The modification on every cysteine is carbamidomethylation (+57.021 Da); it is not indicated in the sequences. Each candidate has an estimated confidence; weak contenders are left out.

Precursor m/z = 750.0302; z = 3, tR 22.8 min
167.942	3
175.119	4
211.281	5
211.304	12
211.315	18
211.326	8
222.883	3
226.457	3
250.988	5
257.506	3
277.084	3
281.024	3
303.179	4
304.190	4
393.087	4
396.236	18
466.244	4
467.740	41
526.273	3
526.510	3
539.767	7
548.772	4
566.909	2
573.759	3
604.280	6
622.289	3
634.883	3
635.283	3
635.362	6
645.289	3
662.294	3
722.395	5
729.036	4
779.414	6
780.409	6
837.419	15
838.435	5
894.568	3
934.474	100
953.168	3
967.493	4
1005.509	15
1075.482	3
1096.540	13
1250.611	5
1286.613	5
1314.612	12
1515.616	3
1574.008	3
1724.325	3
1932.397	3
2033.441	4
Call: RAPAPAASGSTEM[+15.9949]APGGGYTVQR
Posterior probability: 99%
Alternatives: none
Mods: oxidation on M13
Molecular formula: C93H150N30O33S
Matched intensity: 65%
Source protein: Pilus assembly protein FimV (fimV, Q0K8H2)
Protein positions: 211-233
Organism: Cupriavidus necator
Precursor neutral mass: 2247.069 Da
Order taken from the database: R1-A4, P5-A7, S10-T11, G16-V21
Fragment assignments: 175.119 = y1 | 303.179 = y2 | 837.419 = y8 | 934.474 = y9 | 467.740 = y9++ | 1005.509 = y10 | 396.236 = b4 | 635.362 = b7 | 722.395 = b8 | 779.414 = b9 | 967.493 = b11 | 1096.540 = b12 | 548.772 = b12++ | 622.289 = b13++ | 1314.612 = b14 | 539.767 = b12-H2O++ | 1250.611 = b14-CH4SO | 1286.613 = a14 | 277.084 = internal EM[+15.9949]

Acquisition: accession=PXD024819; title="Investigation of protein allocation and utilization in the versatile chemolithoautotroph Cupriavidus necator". Material from Cupriavidus necator H16 was analysed. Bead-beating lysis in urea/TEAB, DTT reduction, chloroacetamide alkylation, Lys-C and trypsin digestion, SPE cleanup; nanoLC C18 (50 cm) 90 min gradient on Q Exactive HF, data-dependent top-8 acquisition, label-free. Experimental condition: strain: H16 (DSM 428); genome: GCA_000009285.2; material: whole cells; setting: chemostat steady state; medium: minimal medium, ammonium limitation (fructose carbon source); dilution rate: 0.20 per hour. Protease for the digest: trypsin. Measured on Q Exactive HF (HCD).